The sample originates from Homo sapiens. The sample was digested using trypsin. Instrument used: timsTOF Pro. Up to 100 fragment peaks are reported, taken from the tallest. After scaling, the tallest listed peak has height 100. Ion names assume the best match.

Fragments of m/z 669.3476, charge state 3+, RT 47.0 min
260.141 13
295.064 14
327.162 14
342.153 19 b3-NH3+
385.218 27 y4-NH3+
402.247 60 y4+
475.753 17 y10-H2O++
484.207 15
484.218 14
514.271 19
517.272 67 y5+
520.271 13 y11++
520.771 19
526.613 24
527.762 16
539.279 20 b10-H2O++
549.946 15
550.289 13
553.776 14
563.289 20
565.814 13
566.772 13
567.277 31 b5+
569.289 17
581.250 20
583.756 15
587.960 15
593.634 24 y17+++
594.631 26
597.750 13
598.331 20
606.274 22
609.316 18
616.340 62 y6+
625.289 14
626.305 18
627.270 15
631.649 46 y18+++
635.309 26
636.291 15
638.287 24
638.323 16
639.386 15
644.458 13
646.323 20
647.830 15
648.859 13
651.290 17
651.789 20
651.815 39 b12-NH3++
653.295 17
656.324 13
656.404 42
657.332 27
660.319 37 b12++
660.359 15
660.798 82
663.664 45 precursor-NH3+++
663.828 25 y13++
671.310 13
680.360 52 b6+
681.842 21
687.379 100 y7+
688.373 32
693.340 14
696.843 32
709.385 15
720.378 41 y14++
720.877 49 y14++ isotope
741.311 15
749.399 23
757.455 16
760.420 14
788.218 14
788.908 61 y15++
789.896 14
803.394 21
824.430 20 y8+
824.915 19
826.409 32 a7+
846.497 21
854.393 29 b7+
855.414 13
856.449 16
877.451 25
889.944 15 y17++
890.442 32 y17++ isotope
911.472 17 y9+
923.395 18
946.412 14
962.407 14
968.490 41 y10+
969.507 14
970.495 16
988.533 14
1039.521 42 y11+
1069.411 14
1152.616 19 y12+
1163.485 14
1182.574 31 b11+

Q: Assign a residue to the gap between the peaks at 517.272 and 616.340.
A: Spacing 99.068 -> valine (V), residue mass 99.068.

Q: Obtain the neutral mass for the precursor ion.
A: A neutral mass of 2005.021 Da follows from (m/z − 1.00728) × 3.

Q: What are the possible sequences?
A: INMAHLC(pam)IAGSHAVN(deam)GVAR (0.99)